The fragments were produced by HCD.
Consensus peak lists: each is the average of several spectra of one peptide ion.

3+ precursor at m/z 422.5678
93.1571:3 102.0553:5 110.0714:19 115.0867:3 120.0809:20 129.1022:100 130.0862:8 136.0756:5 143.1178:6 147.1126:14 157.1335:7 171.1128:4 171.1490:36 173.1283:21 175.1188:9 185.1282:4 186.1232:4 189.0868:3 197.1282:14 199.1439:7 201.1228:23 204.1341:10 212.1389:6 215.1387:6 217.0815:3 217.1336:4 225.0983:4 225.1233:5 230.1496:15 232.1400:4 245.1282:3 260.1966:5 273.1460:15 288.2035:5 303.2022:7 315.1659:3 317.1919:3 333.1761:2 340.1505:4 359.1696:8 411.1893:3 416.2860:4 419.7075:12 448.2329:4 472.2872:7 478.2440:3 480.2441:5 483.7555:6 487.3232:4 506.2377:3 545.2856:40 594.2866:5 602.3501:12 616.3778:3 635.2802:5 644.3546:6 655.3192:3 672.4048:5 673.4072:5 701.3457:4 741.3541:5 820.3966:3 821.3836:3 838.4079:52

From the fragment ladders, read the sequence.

The neutral mass is 1264.682 Da for the 3+ precursor at m/z 422.5678.

In the y series, reading runs from the C-terminus and begins at water plus a proton (19.018):
y1 147.1126: +128.0948 = K
y2 204.1341: +57.0215 = G
y3 333.1761: +129.0420 = E
y4 480.2441: +147.0680 = F
y5 594.2866: +114.0425 = N
y6 741.3541: +147.0675 = F
y7 838.4079: +97.0538 = P
Difference between MH+ and the last y ion: 427.28 = residues not identified by this step

b ladder as read from the N-terminus, with a proton (1.007) as the base:
b2 199.1439: +198.1366 = maybe V + V
b 672.4048: +473.2609 = residues not identified by this step

b 199.1439 plus y 838.4079 differs from the neutral mass plus two protons by 229.14 = a gap consistent with K + T

The steps fix (198.1366 Da)(229.14 Da)PFNFEGK, where a mass stands for residues that they leave open.

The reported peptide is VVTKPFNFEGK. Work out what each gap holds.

VV accounts for the 198.1366 gap (calc. 198.137).
TK accounts for the 229.14 gap (calc. 229.143).
The peptide's calculated mass is 1264.682 Da.

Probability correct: 99%
Peak annotations:
- y1-18, 129.10
- y7, 838.41
- a2, 171.15
- immonium F, 120.08
- y1, 147.11
- y7(2+), 419.71
- y2, 204.13
- y1-17, 130.09
- int(PFN), 359.17
- b2, 199.14
- y8(2+), 483.76
- immonium E, 102.06
- y5, 594.29
- y6, 741.35
- y4, 480.24
- int(PFNFE), 635.28
- b6, 672.40
- y2-18, 186.12
- int(PFNF), 506.24
- y3-18, 315.17
- y7-17, 821.38
- y7-18, 820.40
- y3, 333.18